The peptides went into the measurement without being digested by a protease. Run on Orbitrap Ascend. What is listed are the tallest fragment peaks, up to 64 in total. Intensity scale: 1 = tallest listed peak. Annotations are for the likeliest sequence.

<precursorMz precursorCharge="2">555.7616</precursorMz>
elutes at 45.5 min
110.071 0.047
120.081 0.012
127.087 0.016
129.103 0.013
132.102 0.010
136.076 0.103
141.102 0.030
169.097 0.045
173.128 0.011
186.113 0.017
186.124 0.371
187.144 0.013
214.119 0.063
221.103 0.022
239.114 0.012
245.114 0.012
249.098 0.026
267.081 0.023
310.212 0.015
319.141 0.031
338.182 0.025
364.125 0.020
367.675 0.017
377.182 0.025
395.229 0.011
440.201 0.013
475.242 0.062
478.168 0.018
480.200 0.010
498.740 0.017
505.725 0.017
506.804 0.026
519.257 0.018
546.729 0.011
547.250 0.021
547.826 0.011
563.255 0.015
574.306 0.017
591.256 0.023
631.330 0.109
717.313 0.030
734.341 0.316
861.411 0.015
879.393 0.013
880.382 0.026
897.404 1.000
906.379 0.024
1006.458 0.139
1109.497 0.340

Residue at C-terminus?
Tyrosine (Y)

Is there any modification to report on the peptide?
No reportable modification.

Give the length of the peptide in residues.
Peptide length = 9 residues.

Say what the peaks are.
338.18: y2+
475.24: y3+
574.31: y4+
631.33: y5+
734.34: y6+
367.68: y6++
897.40: y7+
498.74: y8++
214.12: b2+
377.18: b3+
717.31: y6-NH3+
880.38: y7-NH3+
186.12: a2+
547.25: precursor-NH3++
267.08: YC internal
110.07: Imm-H
136.08: Imm-Y

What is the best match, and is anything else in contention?
NVYCGVHRY
P(correct): 99%
Next best: n/a